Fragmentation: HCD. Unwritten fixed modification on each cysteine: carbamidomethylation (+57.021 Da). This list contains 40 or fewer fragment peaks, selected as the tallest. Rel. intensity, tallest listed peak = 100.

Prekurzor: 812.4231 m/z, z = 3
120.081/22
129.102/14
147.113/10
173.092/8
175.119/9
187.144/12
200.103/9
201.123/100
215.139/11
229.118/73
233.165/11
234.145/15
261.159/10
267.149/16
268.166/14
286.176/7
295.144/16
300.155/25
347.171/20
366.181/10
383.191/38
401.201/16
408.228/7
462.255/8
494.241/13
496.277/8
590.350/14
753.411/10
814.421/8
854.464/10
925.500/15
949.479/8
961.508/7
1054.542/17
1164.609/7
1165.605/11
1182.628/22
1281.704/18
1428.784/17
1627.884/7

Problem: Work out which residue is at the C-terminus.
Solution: Lysine, i.e. K.

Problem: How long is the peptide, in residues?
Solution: Length: 21 residues.

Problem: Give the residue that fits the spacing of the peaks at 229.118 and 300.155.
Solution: Measured gap 71.037 versus residue mass 71.037: a match to alanine (A).

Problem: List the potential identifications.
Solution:
1) DLATIFFAQFVQEATYKEVSK 0.99

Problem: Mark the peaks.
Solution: 120.081 -> Imm-F; 129.102 -> y1-H2O+; 147.113 -> y1+; 173.092 -> internal AT; 187.144 -> internal TI-CO; 200.103 -> internal AQ; 201.123 -> a2+; 215.139 -> internal TI; 229.118 -> b2+; 233.165 -> internal IF-CO; 234.145 -> y2+; 261.159 -> internal IF; 267.149 -> internal FF-CO; 268.166 -> internal LAT-H2O; 286.176 -> internal LAT; 295.144 -> internal FF; 300.155 -> b3+; 347.171 -> internal FAQ; 366.181 -> internal FFA; 383.191 -> b4-H2O+; 401.201 -> b4+; 408.228 -> internal IFF; 462.255 -> y4+; 494.241 -> internal FFAQ; 496.277 -> b5-H2O+; 590.350 -> y5+; 753.411 -> y6+; 814.421 -> y14++; 854.464 -> y7+; 925.500 -> y8+; 1054.542 -> y9+

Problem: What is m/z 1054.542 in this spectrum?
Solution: The peak at m/z 1054.542 comes from y9+, that is, the last 9 residues (EATYKEVSK), charge 1+.